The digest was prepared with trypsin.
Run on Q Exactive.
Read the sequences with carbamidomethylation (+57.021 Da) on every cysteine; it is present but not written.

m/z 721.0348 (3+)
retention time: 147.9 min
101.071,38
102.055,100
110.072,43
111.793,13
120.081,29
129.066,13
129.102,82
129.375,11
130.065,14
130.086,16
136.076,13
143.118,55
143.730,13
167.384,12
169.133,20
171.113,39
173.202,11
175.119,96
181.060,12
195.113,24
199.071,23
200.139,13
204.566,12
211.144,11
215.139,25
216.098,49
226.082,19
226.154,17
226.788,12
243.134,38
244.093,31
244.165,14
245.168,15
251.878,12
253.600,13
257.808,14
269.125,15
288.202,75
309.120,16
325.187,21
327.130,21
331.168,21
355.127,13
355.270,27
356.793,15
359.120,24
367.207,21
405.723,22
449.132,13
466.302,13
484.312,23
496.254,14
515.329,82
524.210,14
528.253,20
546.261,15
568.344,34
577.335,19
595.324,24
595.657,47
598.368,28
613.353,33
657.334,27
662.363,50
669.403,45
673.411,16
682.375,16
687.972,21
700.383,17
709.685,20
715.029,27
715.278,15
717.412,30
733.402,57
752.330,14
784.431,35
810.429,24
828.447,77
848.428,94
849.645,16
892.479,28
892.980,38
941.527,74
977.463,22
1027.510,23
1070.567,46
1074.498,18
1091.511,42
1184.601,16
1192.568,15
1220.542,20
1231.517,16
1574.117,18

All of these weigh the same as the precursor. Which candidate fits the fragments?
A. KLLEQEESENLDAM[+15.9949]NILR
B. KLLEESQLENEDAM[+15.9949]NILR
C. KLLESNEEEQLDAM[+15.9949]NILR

Choice B (KLLEESQLENEDAM[+15.9949]NILR). b and y ions that find a matching peak: 10 for A, 20 for B and 10 for C.

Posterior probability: 0.99
Assignments: immonium Q = 101.07, immonium E = 102.06, b3-H2O²⁺ = 169.13, y1 = 175.12, LE-CO internal = 215.14, SQ internal = 216.10, EN-H2O internal = 226.08, LE internal = 243.13, EN internal = 244.09, y2 = 288.20, b3 = 355.27, NED internal = 359.12, y6²⁺ = 367.21, b7-H2O²⁺ = 405.72, b4-H2O = 466.30, b4 = 484.31, y4 = 515.33, y9²⁺ = 546.26, y5-CH4SO = 598.37, b5 = 613.35, b11²⁺ = 657.33, y5 = 662.36, y6-CH4SO = 669.40, b6-H2O = 682.38, b6 = 700.38, p-H2O³⁺ = 715.03, y6 = 733.40, y7-CH4SO = 784.43, b7-H2O = 810.43, b7 = 828.45, y7 = 848.43, b8 = 941.53, y8 = 977.46, y9-CH4SO = 1027.51, b9 = 1070.57, y9-NH3 = 1074.50, y9 = 1091.51, b10 = 1184.60, y10 = 1220.54